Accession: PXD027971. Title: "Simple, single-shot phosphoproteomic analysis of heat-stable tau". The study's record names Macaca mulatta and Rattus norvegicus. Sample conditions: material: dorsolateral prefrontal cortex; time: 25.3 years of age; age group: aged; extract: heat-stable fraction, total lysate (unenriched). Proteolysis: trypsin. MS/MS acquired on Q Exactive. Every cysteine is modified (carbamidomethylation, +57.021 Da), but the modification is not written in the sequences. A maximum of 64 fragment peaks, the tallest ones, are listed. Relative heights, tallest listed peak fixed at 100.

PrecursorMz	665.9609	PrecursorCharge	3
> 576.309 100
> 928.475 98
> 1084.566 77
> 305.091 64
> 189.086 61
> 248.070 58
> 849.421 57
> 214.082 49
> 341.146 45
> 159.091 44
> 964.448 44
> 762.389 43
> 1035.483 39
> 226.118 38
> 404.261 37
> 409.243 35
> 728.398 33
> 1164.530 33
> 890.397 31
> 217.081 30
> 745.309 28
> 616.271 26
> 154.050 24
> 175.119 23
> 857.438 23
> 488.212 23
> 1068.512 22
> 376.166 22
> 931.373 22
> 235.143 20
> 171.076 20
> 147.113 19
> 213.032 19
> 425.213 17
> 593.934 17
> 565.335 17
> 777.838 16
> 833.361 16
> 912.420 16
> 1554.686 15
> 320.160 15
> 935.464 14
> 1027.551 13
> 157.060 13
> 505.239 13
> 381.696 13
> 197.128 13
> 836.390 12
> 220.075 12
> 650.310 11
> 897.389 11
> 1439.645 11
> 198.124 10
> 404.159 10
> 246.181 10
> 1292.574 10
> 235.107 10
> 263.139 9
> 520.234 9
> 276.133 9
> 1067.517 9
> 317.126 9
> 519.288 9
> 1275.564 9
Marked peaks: [(159.091, "W immonium"), (175.119, "y1"), (189.086, "a2"), (217.081, "b2"), (341.146, "PQD internal"), (381.696, "y6 2+"), (404.261, "y3"), (425.213, "y7 2+"), (488.212, "PQDF internal"), (519.288, "y4"), (576.309, "y5"), (593.934, "y15 3+"), (616.271, "PQDFQ internal"), (745.309, "PQDFQE internal"), (762.389, "y6"), (777.838, "y13 2+"), (833.361, "y14-NH3 2+"), (849.421, "y7"), (890.397, "y15 2+"), (964.448, "y8"), (1035.483, "y9"), (1164.530, "y10"), (1275.564, "y11-NH3"), (1292.574, "y11"), (1439.645, "y12"), (1554.686, "y13")]
Possible sequences: {"SEPQDFQEADSWGDTKR": "very strong"}
Mods: none
Chemical formula: C84H122N24O33
Precursor mass error: +0.1 ppm
Bonds covered: 13 of 16
Measured neutral mass: 1994.861 Da
Order not fixed by the main ion series: S1-E2, P3-Q4, T15-K16
Probable co-eluting peptide: SCGVAEYGVYVK [z=2] - y1 147.113, y2 246.181, b2 248.070, b3 305.091, b4 404.159, y3 409.243, y5 565.335, y6 728.398, y7 857.438, y8 928.475, y9 1027.551, y10 1084.566